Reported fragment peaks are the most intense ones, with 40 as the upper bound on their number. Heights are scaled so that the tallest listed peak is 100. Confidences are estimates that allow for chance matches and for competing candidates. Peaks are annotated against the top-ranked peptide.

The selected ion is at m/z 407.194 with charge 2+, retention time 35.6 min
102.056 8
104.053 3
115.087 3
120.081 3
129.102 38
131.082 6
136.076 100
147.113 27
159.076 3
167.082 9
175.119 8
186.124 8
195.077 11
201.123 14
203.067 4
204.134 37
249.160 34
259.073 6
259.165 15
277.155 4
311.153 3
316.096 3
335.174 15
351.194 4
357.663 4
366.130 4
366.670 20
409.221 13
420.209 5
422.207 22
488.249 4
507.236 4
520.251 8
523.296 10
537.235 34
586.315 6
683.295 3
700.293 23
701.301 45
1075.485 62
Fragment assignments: 147.113 -> y1+ +K, 204.134 -> y2+ +G, 335.174 -> y3+ +M, 422.207 -> y4+ +S, 537.235 -> y5+ +D, 700.293 -> y6+ +Y, 277.155 -> b2+ +LY, 129.102 -> y1-H2O+, 186.124 -> y2-H2O+, 249.160 -> a2+, 203.067 -> int. DS, 366.130 -> int. YDS, 104.053 -> imm. M, 136.076 -> imm. Y
Plausible peptides:
* LYDSMGK, probability 99%
Calculated monoisotopic mass: 812.3738 Da
Explained intensity: 56%
Cleavages seen: 6 of 6
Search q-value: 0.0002
Source protein: Male fertility factor kl5 (kl-5, Q5LJN5)
Residues: 1707-1713
Protein's organism: Drosophila melanogaster
Residues the ladder does not order: none

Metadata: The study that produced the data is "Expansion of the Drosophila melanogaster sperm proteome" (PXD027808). The sample was taken from Drosophila melanogaster. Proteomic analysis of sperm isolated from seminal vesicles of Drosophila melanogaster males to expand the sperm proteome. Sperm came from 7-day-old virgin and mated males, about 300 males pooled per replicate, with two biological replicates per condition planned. Sample conditions: strain: w1118; material: sperm from seminal vesicles; time: 7 days old; medium: cornmeal medium. Digestion protease: trypsin. The instrument used was Q Exactive.